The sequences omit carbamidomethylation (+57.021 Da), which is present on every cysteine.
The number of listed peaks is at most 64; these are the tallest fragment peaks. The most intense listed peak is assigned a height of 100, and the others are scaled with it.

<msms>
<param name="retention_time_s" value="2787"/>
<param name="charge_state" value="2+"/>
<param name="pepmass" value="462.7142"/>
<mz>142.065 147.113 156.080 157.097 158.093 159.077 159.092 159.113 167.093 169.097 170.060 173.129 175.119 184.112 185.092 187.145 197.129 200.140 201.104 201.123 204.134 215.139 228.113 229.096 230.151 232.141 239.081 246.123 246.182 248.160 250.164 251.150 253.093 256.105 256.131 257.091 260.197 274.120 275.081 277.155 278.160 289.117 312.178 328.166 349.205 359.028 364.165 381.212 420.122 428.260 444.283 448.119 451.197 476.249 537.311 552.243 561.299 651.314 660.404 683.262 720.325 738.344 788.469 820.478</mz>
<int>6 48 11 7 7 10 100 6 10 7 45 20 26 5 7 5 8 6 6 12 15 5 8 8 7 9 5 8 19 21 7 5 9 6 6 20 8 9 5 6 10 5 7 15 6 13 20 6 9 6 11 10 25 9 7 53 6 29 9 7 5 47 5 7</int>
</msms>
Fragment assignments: y1 147.113 | W immonium 159.092 | internal-VT-CO 173.129 | internal-VT 201.123 | y2 204.134 | a2 246.123 | b2-H2O 256.105 | b2 274.120 | y3 364.165 | y4 451.197 | y5 552.243 | y6 651.314 | y7 738.344
Hits:
1. WSVTSCGK | 0.99
Molecular formula: C39H61N11O13S
Error: -3.5 ppm
Share of listed intensity explained: 45%
Bond coverage: 7 of 7
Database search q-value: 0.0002
Source protein: Solute carrier organic anion transporter family member 1B2 (Slco1b2, Q9QZX8)
Residues: 596-603
Species: Rattus norvegicus
Precursor neutral mass: 923.414 Da
Order taken from the database: none

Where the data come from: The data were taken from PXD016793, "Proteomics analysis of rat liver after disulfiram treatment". The sample was prepared from Rattus norvegicus. Conditions of this sample: strain: Sprague-Dawley; material: liver; treatment: disulfiram; dose: 100 mg/kg body weight; medium: standard diet; time: 12 weeks. Protease used: trypsin. The peptide ions were fragmented by HCD; the mass spectrometer was Q Exactive.